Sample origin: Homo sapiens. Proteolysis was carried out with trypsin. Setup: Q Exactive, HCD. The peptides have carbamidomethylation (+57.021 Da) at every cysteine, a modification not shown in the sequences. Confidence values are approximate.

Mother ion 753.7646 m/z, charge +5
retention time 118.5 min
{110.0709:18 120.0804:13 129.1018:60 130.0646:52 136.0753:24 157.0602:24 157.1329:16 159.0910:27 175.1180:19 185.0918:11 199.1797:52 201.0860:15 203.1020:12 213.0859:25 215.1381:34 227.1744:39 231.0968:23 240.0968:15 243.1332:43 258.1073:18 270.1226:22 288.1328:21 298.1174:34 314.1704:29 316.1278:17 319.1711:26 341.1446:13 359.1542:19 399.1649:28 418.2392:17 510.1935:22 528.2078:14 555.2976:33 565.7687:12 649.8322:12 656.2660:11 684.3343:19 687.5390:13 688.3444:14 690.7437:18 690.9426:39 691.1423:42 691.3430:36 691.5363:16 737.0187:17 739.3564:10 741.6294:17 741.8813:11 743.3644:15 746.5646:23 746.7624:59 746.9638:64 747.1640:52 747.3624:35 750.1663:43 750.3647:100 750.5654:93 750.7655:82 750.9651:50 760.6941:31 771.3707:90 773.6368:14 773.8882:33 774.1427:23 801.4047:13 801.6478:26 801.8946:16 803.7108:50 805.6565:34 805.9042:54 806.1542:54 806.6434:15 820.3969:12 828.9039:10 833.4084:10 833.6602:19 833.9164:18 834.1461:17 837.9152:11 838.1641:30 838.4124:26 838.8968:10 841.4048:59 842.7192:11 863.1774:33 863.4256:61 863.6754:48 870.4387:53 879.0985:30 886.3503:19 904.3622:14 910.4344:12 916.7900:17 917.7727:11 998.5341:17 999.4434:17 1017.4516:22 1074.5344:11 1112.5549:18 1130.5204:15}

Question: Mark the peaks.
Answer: 175.1180 is y1 +R; 319.1711 is y3 +GS; 418.2392 is y4 +V; 555.2976 is y5 +H; 684.3343 is y6 +E; 771.3707 is y7 +S; 870.4387 is y8 +V; 998.5341 is y9 +K; 649.8322 is y11++ +WN; 828.9039 is y14++ +KDD; 910.4344 is y15++ +Y; 737.0187 is y18+++ +LEM(ox); 760.6941 is y19+++ +A; 803.7108 is y20+++ +E; 841.4048 is y21+++ +L; 879.0985 is y22+++ +L; 916.7900 is y23+++ +L; 690.7437 is y29^5; 316.1278 is b2 +EW; 904.3622 is b7; 1017.4516 is b8 +L; 1130.5204 is b9 +L; 820.3969 is y14-NH3++; 298.1174 is b2-H2O; 399.1649 is b3-H2O; 528.2078 is b4-H2O; 656.2660 is b5-H2O; 886.3503 is b7-H2O; 999.4434 is b8-H2O; 288.1328 is a2; 750.1663 is prec-H2O^5; 750.3647 is prec-NH3^5; 314.1704 is internal LEA; 341.1446 is internal TEQ-H2O; 359.1542 is internal TEQ; 110.0709 is imm(H); 136.0753 is imm(Y); 159.0910 is imm(W); 690.9426 is y29^5 isotope; 691.1423 is y29^5 2nd isotope; 691.3430 is y29^5 3rd isotope; 750.5654 is prec-NH3^5 isotope; 750.7655 is prec-NH3^5 2nd isotope; 750.9651 is prec-NH3^5 3rd isotope

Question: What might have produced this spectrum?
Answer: EWTEQETLLLLEALEM(ox)YKDDWNKVSEHVGSR
ID confidence: 99%